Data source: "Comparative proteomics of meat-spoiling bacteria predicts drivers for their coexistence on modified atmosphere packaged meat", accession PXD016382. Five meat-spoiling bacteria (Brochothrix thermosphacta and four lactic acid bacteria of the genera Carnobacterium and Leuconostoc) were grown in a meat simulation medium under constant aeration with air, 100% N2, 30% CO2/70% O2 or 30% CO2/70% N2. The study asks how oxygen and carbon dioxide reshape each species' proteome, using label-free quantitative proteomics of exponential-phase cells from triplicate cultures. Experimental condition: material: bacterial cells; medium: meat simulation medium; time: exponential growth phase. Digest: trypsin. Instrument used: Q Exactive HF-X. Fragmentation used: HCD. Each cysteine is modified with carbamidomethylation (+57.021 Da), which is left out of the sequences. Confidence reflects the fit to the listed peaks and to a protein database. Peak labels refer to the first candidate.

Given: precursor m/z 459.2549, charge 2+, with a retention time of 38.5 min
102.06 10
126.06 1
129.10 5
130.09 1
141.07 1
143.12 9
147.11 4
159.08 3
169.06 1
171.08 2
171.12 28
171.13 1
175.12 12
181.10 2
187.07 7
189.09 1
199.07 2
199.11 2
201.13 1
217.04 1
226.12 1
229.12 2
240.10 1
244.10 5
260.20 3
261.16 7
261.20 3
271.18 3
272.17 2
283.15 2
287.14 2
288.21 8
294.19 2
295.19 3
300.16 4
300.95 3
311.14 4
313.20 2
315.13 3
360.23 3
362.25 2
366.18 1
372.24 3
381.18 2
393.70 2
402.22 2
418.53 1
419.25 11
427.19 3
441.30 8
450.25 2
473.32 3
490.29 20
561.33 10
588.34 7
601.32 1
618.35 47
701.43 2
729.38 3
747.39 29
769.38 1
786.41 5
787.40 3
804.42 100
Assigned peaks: imm. E (102.06) | a(2) (143.12) | internal GE-28 (159.08) | internal GE-18 (169.06) | b(2) (171.12) | y(1) (175.12) | internal GE (187.07) | internal GEG (244.10) | y(2)-17 (271.18) | a(3) (272.17) | y(2) (288.21) | b(3) (300.16) | internal GEGA (315.13) | y(8)-18(2+) (393.70) | y(3)-17 (402.22) | y(3) (419.25) | precursor-18(2+) (450.25) | y(4) (490.29) | y(5) (561.33) | y(6)-17 (601.32) | y(6) (618.35) | y(7)-18 (729.38) | y(7) (747.39) | y(8)-18 (786.41) | y(8)-17 (787.40) | y(8) (804.42)
First choice: IGEGAAMLR (0.99)
Modified residues: none; Elemental formula: C38H68N12O12S; Calculated mass: 916.4800 Da; Precursor error: +16.6 ppm; Bonds covered: 8 of 8; Protein match: Pyridoxal 5'-phosphate synthase subunit PdxS (pdxS, A0A1D2KR74); Precursor neutral mass: 916.495 Da; Order not fixed by the main ion series: none